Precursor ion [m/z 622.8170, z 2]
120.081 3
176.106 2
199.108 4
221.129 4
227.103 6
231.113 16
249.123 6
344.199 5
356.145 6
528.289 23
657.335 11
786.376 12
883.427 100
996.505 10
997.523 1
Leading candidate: FTLPEEPAQGR [99%]
Calculated monoisotopic mass: 1243.6197 Da
Precursor error: -0.2 ppm
Share of listed intensity explained: 98%
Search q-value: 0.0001
Protein's organism: Trichoplusia ni
Order not shown by the fragments: F1-T2, P7-R11
Peak annotations:
y5 528.289
y6 657.335
y7 786.376
y8 883.427
y9 996.505
b2 249.123
b2-H2O 231.113
b3-H2O 344.199
a2 221.129
int(PE-CO) 199.108
int(PE) 227.103
int(PEE) 356.145
Imm-F 120.081

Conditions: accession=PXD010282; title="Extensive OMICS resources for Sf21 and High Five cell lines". Species in the dataset: Spodoptera frugiperda and Trichoplusia ni. Sample details: strain: High Five; material: cells; extract: tryptic peptides, high pH reversed-phase prefractionated; method: MaxQuant Andromeda peak list, HCD FTMS. The protease here was trypsin. These are deconvoluted peaks, so an ion of higher charge, the precursor included, can appear at its 1+ m/z.